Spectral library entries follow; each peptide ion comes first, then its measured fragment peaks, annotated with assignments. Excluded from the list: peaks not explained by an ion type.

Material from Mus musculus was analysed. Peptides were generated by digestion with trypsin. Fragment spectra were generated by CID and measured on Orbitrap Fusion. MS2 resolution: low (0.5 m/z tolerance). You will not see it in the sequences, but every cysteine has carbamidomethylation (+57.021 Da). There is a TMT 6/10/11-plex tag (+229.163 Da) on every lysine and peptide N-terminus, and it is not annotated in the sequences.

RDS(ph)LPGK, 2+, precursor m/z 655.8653
-----
• Peak: 530.4, Intensity: 3 y3
• Peak: 570.4, Intensity: 2 b3-H3PO4
• Peak: 606.9, Intensity: 100 p-H3PO4^2
• Peak: 643.6, Intensity: 2 y4
• Peak: 644.4, Intensity: 1 y4 M+1
• Peak: 647.0, Intensity: 6 p-H2O^2
• Peak: 683.5, Intensity: 3 b4-H3PO4
• Peak: 712.6, Intensity: 1 y5-H3PO4
• Peak: 810.7, Intensity: 2 y5
-----
Est. probability: 90%